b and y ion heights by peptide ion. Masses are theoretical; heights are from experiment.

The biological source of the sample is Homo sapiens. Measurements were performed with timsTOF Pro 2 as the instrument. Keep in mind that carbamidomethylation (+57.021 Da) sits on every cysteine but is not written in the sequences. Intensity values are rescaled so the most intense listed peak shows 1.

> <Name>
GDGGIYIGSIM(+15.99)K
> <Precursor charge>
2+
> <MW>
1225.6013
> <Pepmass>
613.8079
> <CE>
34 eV
# Product m/z | Int. | annotation
230.077 | 0.06 | b3
287.099 | 0.30 | b4
294.148 | 0.14 | y2
400.183 | 0.35 | b5
407.232 | 0.13 | y3
494.264 | 0.11 | y4
551.286 | 0.73 | y5
563.246 | 0.12 | b6
664.370 | 0.59 | y6
676.330 | 0.12 | b7
733.352 | 0.04 | b8
820.384 | 0.03 | b9
827.433 | 1.00 | y7
933.468 | 0.01 | b10
940.517 | 0.14 | y8
997.539 | 0.01 | y9
1054.560 | 0.12 | y10
1080.503 | 0.03 | b11
//

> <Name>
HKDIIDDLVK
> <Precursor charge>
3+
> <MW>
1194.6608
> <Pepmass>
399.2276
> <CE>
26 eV
# Product m/z | Int. | annotation
246.181 | 0.41 | y2
361.695 | 0.39 | b6 2+
381.188 | 0.52 | b3
419.209 | 0.49 | b7 2+
474.292 | 0.21 | y4
494.272 | 0.44 | b4
589.319 | 1.00 | y5
702.403 | 0.41 | y6
837.410 | 0.24 | b7
950.494 | 0.32 | b8
//

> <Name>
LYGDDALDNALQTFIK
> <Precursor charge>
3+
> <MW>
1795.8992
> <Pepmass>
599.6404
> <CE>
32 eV
# Product m/z | Int. | annotation
635.267 | 1.00 | b6
636.372 | 0.45 | y5
748.351 | 0.51 | b7
749.456 | 0.30 | y6
760.883 | 0.62 | y14 2+
820.493 | 0.41 | y7
1162.647 | 0.54 | y10
//

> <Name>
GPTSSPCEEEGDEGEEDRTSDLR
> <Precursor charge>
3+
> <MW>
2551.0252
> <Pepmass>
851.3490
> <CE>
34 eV
# Product m/z | Int. | annotation
256.129 | 0.66 | b3
288.203 | 0.59 | y2
374.209 | 1.00 | y6 2+
430.193 | 0.56 | b5
591.310 | 0.19 | y5
653.797 | 0.45 | y11 2+
687.277 | 0.31 | b7
739.821 | 0.56 | y13 2+
868.864 | 0.88 | y15 2+
945.362 | 0.34 | b9
1061.927 | 0.63 | y18 2+
1105.443 | 0.41 | y19 2+
1199.483 | 0.56 | y21 2+
1246.453 | 0.48 | b12
//

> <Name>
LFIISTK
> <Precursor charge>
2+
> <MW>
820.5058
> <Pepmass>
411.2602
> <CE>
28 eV
# Product m/z | Int. | annotation
248.160 | 0.34 | y2
261.160 | 0.43 | b2
335.193 | 0.38 | y3
374.244 | 0.18 | b3
448.277 | 0.54 | y4
561.361 | 0.57 | y5
708.429 | 1.00 | y6
//

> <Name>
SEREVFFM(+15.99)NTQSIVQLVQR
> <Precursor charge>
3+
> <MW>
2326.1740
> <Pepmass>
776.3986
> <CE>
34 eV
# Product m/z | Int. | annotation
515.330 | 0.55 | y4
521.737 | 0.68 | b8 2+
601.294 | 0.84 | b5
693.311 | 1.00 | b11 2+
742.457 | 0.66 | y6
855.541 | 0.45 | y7
895.431 | 0.33 | b7
942.573 | 0.98 | y8
963.475 | 0.20 | b16 2+
1070.632 | 0.43 | y9
1257.557 | 0.80 | b10
//

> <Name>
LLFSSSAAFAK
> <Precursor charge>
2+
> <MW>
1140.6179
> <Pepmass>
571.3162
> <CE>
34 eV
# Product m/z | Int. | annotation
365.218 | 0.33 | y3
374.244 | 0.23 | b3
436.255 | 0.51 | y4
507.293 | 0.35 | y5
594.325 | 0.35 | y6
681.357 | 1.00 | y7
768.389 | 0.73 | y8
915.457 | 0.44 | y9
1028.541 | 0.06 | y10
//

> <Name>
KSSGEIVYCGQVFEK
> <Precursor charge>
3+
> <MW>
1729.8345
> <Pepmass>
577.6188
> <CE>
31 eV
# Product m/z | Int. | annotation
276.155 | 0.36 | y2
423.224 | 0.43 | y3
434.205 | 0.32 | y7 2+
489.230 | 0.41 | b5
515.737 | 0.42 | y8 2+
522.292 | 0.41 | y4
565.271 | 0.32 | y9 2+
602.314 | 0.87 | b6
650.351 | 0.27 | y5
701.383 | 1.00 | b7
707.372 | 0.54 | y6
728.350 | 0.14 | b13 2+
864.446 | 0.35 | b8
867.403 | 0.70 | y7
1030.466 | 0.23 | y8
1081.498 | 0.13 | b10
1129.535 | 0.16 | y9
//

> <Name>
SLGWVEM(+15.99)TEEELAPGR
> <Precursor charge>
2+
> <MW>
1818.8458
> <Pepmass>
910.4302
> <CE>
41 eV
# Product m/z | Int. | annotation
329.193 | 1.00 | y3
400.230 | 0.56 | y4
513.314 | 0.70 | y5
543.293 | 0.55 | b5
642.357 | 0.57 | y6
771.400 | 0.51 | y7
900.442 | 0.66 | y8
920.418 | 0.79 | b8
1001.490 | 0.56 | y9
1049.461 | 0.42 | b9
1178.503 | 0.39 | b10
1277.568 | 0.47 | y11
//

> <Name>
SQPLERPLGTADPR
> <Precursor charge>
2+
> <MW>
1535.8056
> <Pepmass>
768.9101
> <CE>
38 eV
# Product m/z | Int. | annotation
272.172 | 0.37 | y2
555.277 | 1.00 | b5
826.442 | 0.49 | y8
982.543 | 0.63 | y9
1265.648 | 0.81 | b12
//

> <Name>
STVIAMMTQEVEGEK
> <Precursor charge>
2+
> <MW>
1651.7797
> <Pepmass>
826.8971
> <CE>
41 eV
# Product m/z | Int. | annotation
288.155 | 0.63 | b3
333.177 | 0.79 | y3
401.239 | 1.00 | b4
462.219 | 0.90 | y4
472.277 | 0.78 | b5
561.288 | 0.43 | y5
603.317 | 0.56 | b6
690.330 | 0.77 | y6
734.358 | 0.48 | b7
818.389 | 0.76 | y7
835.405 | 0.30 | b8
919.437 | 0.64 | y8
1050.477 | 0.53 | y9
1092.506 | 0.60 | b10
1181.518 | 0.56 | y10
1252.555 | 0.40 | y11
1365.639 | 0.26 | y12
//

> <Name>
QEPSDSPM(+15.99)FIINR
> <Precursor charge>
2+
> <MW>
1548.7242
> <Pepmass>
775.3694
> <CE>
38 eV
# Product m/z | Int. | annotation
258.108 | 0.74 | b2
289.162 | 0.46 | y2
355.161 | 0.66 | b3
402.246 | 0.55 | y3
515.330 | 0.65 | y4
557.220 | 0.65 | b5
644.252 | 0.52 | b6
662.398 | 0.33 | y5
809.434 | 0.53 | y6
888.340 | 0.48 | b8
906.487 | 1.00 | y7
993.519 | 0.38 | y8
1035.409 | 0.37 | b9
1108.546 | 0.11 | y9
1148.493 | 0.26 | b10
1195.578 | 0.25 | y10
1292.630 | 0.53 | y11
//